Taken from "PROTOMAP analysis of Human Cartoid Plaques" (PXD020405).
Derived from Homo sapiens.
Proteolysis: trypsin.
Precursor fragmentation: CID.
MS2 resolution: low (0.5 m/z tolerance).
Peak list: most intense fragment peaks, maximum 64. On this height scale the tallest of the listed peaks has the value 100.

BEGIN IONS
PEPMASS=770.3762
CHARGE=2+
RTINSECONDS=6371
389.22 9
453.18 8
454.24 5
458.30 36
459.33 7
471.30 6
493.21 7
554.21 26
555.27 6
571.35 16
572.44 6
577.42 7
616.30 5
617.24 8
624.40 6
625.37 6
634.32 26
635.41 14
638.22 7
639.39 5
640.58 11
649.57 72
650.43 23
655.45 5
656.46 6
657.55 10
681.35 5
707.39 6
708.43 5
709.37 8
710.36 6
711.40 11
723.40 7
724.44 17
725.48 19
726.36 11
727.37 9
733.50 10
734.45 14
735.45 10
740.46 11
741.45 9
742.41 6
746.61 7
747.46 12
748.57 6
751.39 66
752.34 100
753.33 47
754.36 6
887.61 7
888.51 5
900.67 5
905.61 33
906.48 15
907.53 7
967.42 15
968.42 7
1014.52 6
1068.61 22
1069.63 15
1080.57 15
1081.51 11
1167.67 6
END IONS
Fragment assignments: [(389.22, "y3"), (577.42, "y5"), (634.32, "y6"), (747.46, "y7"), (905.61, "y9"), (1068.61, "y10"), (1167.67, "y11"), (906.48, "b9"), (616.30, "y6-H2O"), (887.61, "y9-H2O"), (617.24, "b6-H2O"), (748.57, "y7 13C"), (907.53, "b9 13C"), (1069.63, "y10 13C")]
Sequences that fit: {"EGGQ[Deamidated]VYGTLGGMLTR": "95%"}
Elemental formula: C65H106N18O23S | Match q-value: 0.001 | From protein: Proteasome subunit beta type-9 (PSMB9, P28065) | Protein's organism: Homo sapiens